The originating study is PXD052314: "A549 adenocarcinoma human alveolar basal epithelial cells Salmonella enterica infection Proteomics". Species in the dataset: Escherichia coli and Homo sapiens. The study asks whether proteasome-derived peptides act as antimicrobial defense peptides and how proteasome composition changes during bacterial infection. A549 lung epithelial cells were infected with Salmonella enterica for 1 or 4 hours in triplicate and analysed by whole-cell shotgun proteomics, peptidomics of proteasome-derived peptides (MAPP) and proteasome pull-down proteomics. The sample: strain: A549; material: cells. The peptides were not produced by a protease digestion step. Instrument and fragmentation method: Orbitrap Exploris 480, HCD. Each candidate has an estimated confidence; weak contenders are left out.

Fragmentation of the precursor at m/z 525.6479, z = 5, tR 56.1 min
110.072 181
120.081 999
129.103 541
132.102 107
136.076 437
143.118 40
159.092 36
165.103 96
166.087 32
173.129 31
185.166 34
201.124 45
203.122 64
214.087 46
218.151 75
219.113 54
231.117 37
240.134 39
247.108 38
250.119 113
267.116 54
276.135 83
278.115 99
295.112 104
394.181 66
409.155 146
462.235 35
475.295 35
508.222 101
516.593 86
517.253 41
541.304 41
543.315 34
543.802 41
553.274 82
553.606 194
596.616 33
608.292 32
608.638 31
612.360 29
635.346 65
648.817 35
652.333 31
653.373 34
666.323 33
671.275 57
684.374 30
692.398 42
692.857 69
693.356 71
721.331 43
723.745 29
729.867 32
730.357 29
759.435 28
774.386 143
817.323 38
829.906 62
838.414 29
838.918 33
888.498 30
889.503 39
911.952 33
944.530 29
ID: NYMVYMFQYDSTHGKFHGTVKA, probability 99%
Precursor error: +1.6 ppm; Backbone bonds with an ion: 13 of 21; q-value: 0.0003; Source protein: Glyceraldehyde-3-phosphate dehydrogenase (GAPDH, P04406); Position in protein: 41-62; Species: Homo sapiens; Observed mass: 2623.203 Da
Interpreted peaks: 110.072 imm. H, 120.081 imm. F, 136.076 imm. Y, 201.124 y(2)-NH3+, 203.122 internal MV-CO, 218.151 y(2)+, 231.117 internal MV, 250.119 a(2)+, 267.116 internal YM-CO, 276.135 internal FQ, 278.115 b(2)+, 295.112 internal YM, 394.181 internal YMV, 409.155 b(3)+, 462.235 y(13)+++, 475.295 y(5)+, 508.222 b(4)+, 516.593 y(14)+++, 541.304 y(10)++, 608.292 y(16)+++, 635.346 y(12)++, 671.275 b(5)+, 692.857 y(13)++, 693.356 y(13)++ 13C, 774.386 y(14)++, 829.906 y(15)-NH3++, 838.414 y(15)++, 838.918 y(15)++ 13C, 911.952 y(16)++, 944.530 y(9)+